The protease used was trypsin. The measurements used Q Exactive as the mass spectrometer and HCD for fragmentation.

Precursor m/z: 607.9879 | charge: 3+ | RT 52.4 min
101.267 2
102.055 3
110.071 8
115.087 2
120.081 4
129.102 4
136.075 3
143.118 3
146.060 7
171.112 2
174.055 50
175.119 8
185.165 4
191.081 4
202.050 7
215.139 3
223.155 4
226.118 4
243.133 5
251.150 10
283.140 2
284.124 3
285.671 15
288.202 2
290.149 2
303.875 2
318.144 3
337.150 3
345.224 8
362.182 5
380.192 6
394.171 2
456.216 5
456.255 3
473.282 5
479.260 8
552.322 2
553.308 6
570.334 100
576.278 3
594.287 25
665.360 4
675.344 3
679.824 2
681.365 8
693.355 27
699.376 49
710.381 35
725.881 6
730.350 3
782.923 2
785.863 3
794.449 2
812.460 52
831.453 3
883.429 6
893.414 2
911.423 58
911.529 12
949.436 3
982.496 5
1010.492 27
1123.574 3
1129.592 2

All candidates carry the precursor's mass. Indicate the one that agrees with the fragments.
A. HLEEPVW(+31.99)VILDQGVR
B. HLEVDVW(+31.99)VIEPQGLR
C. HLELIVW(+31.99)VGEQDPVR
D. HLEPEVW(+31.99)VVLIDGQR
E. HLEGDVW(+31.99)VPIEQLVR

The answer is B. b and y ions matched to peaks: 3 for A, 20 for B, 3 for C, 3 for D and 3 for E.

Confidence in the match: strong
Peak assignments: 570.334 -> y(5), 911.423 -> b(7), 812.460 -> y(7), 699.376 -> y(6), 1010.492 -> b(8), 693.355 -> b(6), 594.287 -> b(5), 285.671 -> y(5)^2, 911.529 -> y(8), 251.150 -> b(2), 110.071 -> H immonium, 345.224 -> y(3), 175.119 -> y(1), 681.365 -> y(6)-18, 479.260 -> b(4), 883.429 -> a(7), 380.192 -> b(3), 553.308 -> y(5)-17, 243.133 -> internal LE, 982.496 -> a(8), 473.282 -> y(4), 456.216 -> b(7)^2, 362.182 -> b(3)-18, 223.155 -> a(2), 665.360 -> a(6), 226.118 -> internal PQ, 576.278 -> b(5)-18, 318.144 -> internal VW(+31.99), 102.055 -> E immonium, 456.255 -> y(4)-17, 215.139 -> internal LE-28, 143.118 -> internal GL-28, 1123.574 -> b(9), 675.344 -> b(11)^2, 290.149 -> internal VW(+31.99)-28, 1129.592 -> y(9), 171.112 -> internal GL, 794.449 -> y(7)-18, 283.140 -> internal PQG, 288.202 -> y(2), 893.414 -> b(7)-18